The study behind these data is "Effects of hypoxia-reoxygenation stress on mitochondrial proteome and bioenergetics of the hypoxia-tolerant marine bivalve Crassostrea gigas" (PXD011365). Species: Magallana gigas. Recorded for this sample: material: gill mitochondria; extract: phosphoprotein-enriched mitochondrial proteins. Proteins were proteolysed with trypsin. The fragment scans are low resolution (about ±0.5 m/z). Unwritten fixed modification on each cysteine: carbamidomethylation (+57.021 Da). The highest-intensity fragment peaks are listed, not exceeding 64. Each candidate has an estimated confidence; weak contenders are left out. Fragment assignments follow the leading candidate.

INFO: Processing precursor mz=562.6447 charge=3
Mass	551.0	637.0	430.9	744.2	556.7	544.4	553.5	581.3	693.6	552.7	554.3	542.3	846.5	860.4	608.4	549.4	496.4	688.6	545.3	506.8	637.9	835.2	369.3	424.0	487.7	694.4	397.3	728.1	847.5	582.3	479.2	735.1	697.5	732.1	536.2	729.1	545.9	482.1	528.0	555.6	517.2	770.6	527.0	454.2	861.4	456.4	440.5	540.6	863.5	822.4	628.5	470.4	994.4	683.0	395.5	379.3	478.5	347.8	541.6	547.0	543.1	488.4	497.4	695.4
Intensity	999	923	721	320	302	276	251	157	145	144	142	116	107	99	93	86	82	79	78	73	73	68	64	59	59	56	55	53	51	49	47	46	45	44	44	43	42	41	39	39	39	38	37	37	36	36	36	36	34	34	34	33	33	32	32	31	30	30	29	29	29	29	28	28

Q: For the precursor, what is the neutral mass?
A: M = (m/z − 1.00728) × 3 = 1684.912 Da.

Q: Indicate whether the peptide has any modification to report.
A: Negative.

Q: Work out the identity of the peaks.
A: 496.4 y14+++; 542.3 y5-NH3; 543.1 y5-NH3 isotope; 544.4 y10++; 556.7 precursor-H2O+++; 581.3 b6-H2O; 608.4 y11++; 637.0 y12++; 693.6 y13++; 744.2 y14++; 846.5 y8; 847.5 y8 isotope

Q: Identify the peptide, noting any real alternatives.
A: QATLGQLQGTEGNLKK (confidence 99%)